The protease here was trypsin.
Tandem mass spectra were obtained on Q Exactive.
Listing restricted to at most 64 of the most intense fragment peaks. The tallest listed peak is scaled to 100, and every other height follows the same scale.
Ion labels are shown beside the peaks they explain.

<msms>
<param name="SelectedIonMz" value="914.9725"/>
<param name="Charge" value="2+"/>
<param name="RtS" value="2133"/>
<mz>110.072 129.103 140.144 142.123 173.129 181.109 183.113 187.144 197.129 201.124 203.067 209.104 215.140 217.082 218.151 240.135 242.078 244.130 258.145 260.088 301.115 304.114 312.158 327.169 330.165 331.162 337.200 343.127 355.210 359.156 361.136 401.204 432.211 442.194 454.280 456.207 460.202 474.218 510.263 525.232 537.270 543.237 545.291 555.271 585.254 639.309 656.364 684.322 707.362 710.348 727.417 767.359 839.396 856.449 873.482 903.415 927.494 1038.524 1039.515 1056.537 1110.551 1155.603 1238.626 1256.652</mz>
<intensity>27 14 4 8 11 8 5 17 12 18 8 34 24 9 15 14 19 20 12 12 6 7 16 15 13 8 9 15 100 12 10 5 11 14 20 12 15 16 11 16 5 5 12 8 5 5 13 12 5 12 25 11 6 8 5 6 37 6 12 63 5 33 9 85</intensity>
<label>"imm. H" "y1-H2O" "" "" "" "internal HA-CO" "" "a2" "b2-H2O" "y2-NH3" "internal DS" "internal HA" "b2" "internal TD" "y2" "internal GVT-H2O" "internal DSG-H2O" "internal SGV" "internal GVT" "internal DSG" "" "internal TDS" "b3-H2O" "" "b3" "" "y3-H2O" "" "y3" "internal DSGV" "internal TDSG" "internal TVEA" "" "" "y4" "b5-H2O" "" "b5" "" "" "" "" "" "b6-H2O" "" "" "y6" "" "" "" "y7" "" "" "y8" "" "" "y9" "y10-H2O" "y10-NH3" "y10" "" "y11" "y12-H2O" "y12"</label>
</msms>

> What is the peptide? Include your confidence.
LTDSGVTVEAEATTVHAK
Chance of being right: 99%